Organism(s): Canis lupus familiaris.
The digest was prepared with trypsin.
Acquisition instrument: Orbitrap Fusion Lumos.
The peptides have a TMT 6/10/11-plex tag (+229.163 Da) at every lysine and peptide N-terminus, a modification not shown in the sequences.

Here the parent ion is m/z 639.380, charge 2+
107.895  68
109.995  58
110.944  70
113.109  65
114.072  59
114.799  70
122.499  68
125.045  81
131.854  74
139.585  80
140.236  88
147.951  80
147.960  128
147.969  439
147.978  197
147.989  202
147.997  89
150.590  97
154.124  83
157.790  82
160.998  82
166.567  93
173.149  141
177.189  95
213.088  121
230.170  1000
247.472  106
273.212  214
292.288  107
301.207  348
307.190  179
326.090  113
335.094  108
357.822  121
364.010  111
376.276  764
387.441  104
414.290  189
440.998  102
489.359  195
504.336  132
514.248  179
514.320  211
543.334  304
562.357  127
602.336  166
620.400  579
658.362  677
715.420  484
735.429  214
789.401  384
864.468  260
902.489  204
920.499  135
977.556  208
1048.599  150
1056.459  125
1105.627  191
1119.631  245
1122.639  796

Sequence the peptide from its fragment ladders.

In neutral form, the 2+ precursor at m/z 639.380 has a mass of 1276.745 Da.

From the C-terminus, the y series, with water plus one proton (19.018) as its origin:
y1 376.276: +357.258 = K(+229.16)
y2 489.359: +113.083 = L/I
y3 620.400: +131.041 = M
y4 735.429: +115.029 = D
y5 864.468: +129.039 = E
y6 977.556: +113.088 = L/I
MH+ exceeds the last y ion by 300.20, corresponding to A with the terminal +229.16

The b series goes from the N-terminus, and its starting value is a proton (1.007):
b1 301.207: +300.200 = A with the terminal +229.16
b2 414.290: +113.083 = L/I
b3 543.334: +129.044 = E
b4 658.362: +115.028 = D
b5 789.401: +131.039 = M
b6 902.489: +113.088 = L/I
Last b -> MH+ - H2O (whole peptide): 357.25 = K(+229.16)

The matched peptide is ALEDMLK, calculated mass 1276.747 Da. These steps cannot tell L from I.

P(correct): 99%
Identified fragments: 376.276 y1+ +K | 489.359 y2+ +L | 620.400 y3+ +M | 735.429 y4+ +D | 864.468 y5+ +E | 977.556 y6+ +L | 301.207 b1+ +A | 414.290 b2+ +L | 543.334 b3+ +E | 658.362 b4+ +D | 789.401 b5+ +M | 902.489 b6+ +L | 273.212 a1+ | 230.170 whole tag